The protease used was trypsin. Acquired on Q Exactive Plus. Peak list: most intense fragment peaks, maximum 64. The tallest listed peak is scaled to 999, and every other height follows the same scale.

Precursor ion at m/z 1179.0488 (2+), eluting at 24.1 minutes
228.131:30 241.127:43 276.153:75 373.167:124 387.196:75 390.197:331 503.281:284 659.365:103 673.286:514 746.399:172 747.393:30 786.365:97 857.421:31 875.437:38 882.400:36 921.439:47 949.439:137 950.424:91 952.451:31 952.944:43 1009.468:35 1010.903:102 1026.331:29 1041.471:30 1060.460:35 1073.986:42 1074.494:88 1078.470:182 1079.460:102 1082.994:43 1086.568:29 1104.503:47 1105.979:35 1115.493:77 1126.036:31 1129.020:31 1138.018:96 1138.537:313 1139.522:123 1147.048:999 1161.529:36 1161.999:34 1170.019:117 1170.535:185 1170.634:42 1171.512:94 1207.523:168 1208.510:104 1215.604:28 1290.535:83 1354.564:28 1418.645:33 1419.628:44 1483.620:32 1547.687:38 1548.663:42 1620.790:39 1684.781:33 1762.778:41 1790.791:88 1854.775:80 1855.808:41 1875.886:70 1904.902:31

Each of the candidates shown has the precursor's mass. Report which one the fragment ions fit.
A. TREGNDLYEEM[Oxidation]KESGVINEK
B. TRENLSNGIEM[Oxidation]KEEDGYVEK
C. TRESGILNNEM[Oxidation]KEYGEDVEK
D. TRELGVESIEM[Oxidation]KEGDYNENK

Chosen: A (TREGNDLYEEM[Oxidation]KESGVINEK).

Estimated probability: 0.99
Fragment matches: 228.131 = IN internal; 241.127 = b2-17; 276.153 = y2; 373.167 = y3-17; 387.196 = b3; 390.197 = y3; 503.281 = y4; 659.365 = y6; 673.286 = b6; 746.399 = y7; 786.365 = b7; 857.421 = y8-18; 875.437 = y8; 921.439 = a8; 949.439 = b8; 1041.471 = b18^2+; 1060.460 = b9-18; 1078.470 = b9; 1086.568 = y10-64; 1105.979 = b19^2+; 1147.048 = parent-64^2+; 1170.019 = parent-18^2+; 1170.535 = parent-17^2+; 1207.523 = b10; 1354.564 = b11; 1418.645 = b12-64; 1547.687 = b13-64; 1620.790 = y14-64; 1684.781 = y14; 1854.775 = b16